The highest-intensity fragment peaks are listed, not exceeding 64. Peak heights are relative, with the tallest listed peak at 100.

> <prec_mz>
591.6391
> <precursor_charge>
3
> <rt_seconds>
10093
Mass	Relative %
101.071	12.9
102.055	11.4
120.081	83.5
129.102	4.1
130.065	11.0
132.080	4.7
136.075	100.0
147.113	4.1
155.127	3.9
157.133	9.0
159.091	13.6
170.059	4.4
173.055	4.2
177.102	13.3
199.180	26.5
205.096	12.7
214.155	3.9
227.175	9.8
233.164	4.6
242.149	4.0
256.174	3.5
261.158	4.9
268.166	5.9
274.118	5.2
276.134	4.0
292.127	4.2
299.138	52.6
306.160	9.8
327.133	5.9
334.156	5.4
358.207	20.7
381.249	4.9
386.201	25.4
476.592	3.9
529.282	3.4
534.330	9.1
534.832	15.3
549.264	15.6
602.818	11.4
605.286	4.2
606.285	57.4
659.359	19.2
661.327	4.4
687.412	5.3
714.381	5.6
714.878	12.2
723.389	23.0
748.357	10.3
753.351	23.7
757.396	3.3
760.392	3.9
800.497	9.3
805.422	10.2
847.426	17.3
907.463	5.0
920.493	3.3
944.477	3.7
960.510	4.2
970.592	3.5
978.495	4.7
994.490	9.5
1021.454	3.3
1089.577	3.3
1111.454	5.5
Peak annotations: 147.113 [y1 +K], 261.158 [y2 +N], 358.207 [y3 +P], 944.477 [y8], 529.282 [y9^2+ +L], 602.818 [y10^2+ +F], 659.359 [y11^2+ +L], 723.389 [y12^2+ +Q], 327.133 [b2 +YY], 129.102 [y1-H2O], 714.381 [y12-H2O^2+], 714.878 [y12-NH3^2+], 299.138 [a2], 214.155 [int. QL-CO], 242.149 [int. QL], 292.127 [int. YQ], 101.071 [imm. Q], 120.081 [imm. F], 136.075 [imm. Y]
Ranked matches:
#1 YYQLFLDSLRDPNK as its M+1 isotope, 0.90
PTMs: none; Molecular formula: C82H122N20O24; Species: Homo sapiens; Precursor neutral mass: 1771.895 Da (M+1 peak); Order not shown by the fragments: D7-D11

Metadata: Sample origin: Homo sapiens. Conditions of this sample: material: cells; strain: 143B.TK- and its rho0 derivative (mixed); method: SILAC labelling, Q Exactive; silac mix: rho0 cells versus parental 143B.TK- cells; fraction: pH 8. Enzyme used for proteolysis: trypsin. Fragmentation by HCD.